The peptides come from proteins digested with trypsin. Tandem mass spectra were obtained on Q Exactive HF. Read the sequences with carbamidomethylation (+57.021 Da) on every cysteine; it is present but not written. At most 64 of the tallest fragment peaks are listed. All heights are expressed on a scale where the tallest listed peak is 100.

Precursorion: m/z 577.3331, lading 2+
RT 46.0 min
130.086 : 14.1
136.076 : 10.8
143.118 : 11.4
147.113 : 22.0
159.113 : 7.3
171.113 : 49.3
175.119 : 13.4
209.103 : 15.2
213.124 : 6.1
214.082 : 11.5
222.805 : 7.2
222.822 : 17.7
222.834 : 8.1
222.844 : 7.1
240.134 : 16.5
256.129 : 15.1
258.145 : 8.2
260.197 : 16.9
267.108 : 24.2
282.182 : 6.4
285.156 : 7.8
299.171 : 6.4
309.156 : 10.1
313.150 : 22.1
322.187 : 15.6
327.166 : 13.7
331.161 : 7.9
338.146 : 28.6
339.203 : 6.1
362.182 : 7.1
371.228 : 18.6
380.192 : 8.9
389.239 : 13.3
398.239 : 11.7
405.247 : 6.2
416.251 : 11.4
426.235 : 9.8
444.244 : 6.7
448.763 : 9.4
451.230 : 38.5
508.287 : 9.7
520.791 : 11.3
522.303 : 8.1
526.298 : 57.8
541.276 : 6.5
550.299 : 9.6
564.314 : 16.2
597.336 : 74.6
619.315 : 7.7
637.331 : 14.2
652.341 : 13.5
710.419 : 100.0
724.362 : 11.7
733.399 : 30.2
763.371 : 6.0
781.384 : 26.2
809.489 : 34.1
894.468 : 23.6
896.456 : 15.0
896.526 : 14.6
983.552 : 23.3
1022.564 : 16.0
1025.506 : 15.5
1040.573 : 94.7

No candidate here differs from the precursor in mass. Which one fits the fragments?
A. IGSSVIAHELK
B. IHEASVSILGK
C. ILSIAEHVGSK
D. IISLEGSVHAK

A. A count of matched b and y ions gives 18 for A, 7 for B, 3 for C and 3 for D.

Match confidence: confident, 99%
Identified fragments:
y6 710.42
y10 1040.57
y5 597.34
y4 526.30
b2 171.11
internal IAHE 451.23
y7 809.49
internal AHE 338.15
internal HE 267.11
b9 894.47
y9 983.55
y1 147.11
y3-H2O 371.23
y2 260.20
b3-H2O 240.13
y10-H2O 1022.56
internal IAH 322.19
internal AH 209.10
y8 896.53
y1-NH3 130.09
b4-H2O 327.17
y3 389.24
a5 416.25
a2 143.12
y10^2 520.79
b5-H2O 426.24
y4-H2O 508.29
y8^2 448.76
internal HEL 380.19
b3 258.15
internal GSSV 331.16
internal HEL-H2O 362.18
b5 444.24
y5^2 299.17
y7^2 405.25